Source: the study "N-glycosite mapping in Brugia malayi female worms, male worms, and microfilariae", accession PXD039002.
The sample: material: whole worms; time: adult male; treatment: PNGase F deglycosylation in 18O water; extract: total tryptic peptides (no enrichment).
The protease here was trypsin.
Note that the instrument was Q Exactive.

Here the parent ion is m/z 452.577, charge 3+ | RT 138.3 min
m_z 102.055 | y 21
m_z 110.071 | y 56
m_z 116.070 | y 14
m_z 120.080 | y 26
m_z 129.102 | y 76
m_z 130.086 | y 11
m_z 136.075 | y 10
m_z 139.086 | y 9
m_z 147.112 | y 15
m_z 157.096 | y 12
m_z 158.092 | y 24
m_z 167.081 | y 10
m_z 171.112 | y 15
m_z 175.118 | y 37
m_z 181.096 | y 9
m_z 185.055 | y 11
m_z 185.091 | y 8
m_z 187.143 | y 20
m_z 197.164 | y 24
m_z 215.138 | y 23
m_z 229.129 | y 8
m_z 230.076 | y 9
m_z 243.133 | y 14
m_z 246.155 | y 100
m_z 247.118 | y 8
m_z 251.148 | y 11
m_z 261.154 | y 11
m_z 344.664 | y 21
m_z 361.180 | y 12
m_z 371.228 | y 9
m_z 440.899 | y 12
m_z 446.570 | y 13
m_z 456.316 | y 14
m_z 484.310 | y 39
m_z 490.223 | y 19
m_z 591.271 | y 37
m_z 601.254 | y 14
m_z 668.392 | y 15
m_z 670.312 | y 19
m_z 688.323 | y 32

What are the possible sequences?
KIELPSPTEDAR (99%)

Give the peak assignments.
{"y1": 175.12, "y2": 246.16, "y3": 361.18, "y3++": 181.10, "y4": 490.22, "y5": 591.27, "y6": 688.32, "y6++": 344.66, "b3": 371.23, "b4": 484.31, "b6": 668.39, "y1-NH3": 158.09, "y2-NH3": 229.13, "y6-H2O": 670.31, "a4": 456.32, "prec-H2O+++": 446.57, "int(PS-CO)": 157.10, "int(PS-H2O)": 167.08, "int(PS)": 185.09, "int(IE-CO)": 215.14, "int(IE)": 243.13, "immonium E": 102.06}

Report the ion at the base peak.
It is y2 at m/z 246.155: the last 2 residues (AR), charge 1+.

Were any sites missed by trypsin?
Number missed: 1, directly after K1.